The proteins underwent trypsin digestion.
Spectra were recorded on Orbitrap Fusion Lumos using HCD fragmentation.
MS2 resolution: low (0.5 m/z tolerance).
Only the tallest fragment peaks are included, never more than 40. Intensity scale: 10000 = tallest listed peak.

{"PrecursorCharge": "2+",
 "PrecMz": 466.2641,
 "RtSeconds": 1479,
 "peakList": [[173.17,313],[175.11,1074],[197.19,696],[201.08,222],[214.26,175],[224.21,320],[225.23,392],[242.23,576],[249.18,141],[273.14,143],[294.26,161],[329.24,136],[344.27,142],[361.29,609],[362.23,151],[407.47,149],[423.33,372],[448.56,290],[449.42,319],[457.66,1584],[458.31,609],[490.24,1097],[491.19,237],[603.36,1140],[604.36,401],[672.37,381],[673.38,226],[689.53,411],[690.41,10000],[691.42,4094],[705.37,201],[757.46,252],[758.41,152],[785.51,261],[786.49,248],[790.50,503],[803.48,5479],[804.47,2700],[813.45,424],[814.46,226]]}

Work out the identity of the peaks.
[(690.41, "y6"), (803.48, "y7"), (691.42, "y6 iso1"), (804.47, "y7 iso1"), (603.36, "y5"), (490.24, "y4"), (175.11, "y1"), (361.29, "y3"), (242.23, "b2"), (604.36, "y5 iso1"), (225.23, "b2-NH3"), (672.37, "y6-H2O"), (224.21, "b2-H2O"), (785.51, "y7-H2O"), (757.46, "b7"), (491.19, "y4 iso1"), (214.26, "a2"), (758.41, "b7 iso1"), (362.23, "y3 iso1"), (329.24, "b3")]

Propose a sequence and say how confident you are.
KLSIEADR - almost certain, 99%